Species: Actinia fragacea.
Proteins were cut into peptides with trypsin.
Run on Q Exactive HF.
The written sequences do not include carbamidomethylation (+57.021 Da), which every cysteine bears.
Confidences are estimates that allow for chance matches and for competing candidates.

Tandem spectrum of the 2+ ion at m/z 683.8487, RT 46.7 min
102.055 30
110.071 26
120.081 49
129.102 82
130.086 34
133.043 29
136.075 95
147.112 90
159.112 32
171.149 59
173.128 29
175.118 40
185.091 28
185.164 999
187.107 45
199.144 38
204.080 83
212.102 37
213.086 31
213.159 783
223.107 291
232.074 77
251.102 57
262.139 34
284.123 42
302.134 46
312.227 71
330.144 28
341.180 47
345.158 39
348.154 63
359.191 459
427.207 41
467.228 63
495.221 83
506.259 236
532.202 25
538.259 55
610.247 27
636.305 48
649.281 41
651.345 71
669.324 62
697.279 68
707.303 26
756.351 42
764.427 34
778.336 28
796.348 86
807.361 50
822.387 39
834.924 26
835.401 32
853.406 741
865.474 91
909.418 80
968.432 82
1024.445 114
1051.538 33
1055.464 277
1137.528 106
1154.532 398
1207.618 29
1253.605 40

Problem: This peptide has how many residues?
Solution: Its length is 12 residues.

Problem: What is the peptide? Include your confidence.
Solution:
  IVVSDPSYFPDK | very high

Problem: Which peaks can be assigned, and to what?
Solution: 120.081 imm F, 129.102 y1-18, 130.086 y1-17, 136.075 imm Y, 147.112 y1, 159.112 internal VS-28, 171.149 internal VV-28, 185.091 internal PS, 185.164 a2, 187.107 internal VS, 199.144 internal VV, 213.086 internal DP, 213.159 b2, 223.107 internal SY-28, 251.102 internal SY, 262.139 y2, 284.123 internal VSD-18, 302.134 internal VSD, 312.227 b3, 330.144 internal PSY-18, 341.180 y3-18, 348.154 internal PSY, 359.191 y3, 427.207 y7^2, 495.221 internal PSYF, 506.259 y4, 669.324 y5, 707.303 internal PSYFPD, 756.351 y6, 835.401 y7-18, 853.406 y7, 968.432 y8, 1055.464 y9, 1154.532 y10, 1253.605 y11

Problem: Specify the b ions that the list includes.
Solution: b2 and b3.

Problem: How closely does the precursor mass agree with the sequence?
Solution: Taking 683.8481 as the calculated m/z, the error equals +0.9 ppm.

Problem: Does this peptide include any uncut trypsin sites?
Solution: None present.